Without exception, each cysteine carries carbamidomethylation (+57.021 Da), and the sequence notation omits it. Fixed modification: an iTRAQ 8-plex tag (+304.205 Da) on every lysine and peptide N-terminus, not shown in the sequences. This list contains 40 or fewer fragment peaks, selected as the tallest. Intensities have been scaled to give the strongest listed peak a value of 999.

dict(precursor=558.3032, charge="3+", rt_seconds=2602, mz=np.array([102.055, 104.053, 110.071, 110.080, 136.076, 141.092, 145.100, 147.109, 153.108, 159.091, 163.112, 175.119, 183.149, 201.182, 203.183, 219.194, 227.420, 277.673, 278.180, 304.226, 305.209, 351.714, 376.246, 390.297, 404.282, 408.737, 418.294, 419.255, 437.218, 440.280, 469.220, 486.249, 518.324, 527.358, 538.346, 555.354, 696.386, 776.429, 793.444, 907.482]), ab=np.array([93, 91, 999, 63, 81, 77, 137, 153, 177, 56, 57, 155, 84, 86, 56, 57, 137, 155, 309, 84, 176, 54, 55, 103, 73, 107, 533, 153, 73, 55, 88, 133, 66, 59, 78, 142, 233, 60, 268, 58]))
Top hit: IHFNPPLPM[Oxidation]MR
Match confidence: 0.60
Could also be: IHFNPPLPMM[Oxidation]R, 0.35
From protein: Amine oxidase (MAOB, A0A452FZL6)
Marked peaks (top candidate): 175.119 y1 +R; 486.249 y8++; 418.294 b1 +I; 555.354 b2 +H; 278.180 b2++; 351.714 b3++ +F; 408.737 b4++ +N; 696.386 y6-CH4SO; 907.482 y8-CH4SO; 390.297 a1; 527.358 a2; 104.053 imm M; 110.071 imm H; 305.209 whole tag

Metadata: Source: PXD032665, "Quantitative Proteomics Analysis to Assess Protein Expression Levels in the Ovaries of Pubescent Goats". The biological source of the sample is Capra hircus. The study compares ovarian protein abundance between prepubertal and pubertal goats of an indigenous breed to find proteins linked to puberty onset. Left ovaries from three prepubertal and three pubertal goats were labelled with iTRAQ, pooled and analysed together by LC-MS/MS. The sample: strain: Anhui white goat; material: ovary; itraq mix: prepubertal and pubertal ovaries. Proteolysis was carried out with trypsin. Instrument = Q Exactive HF.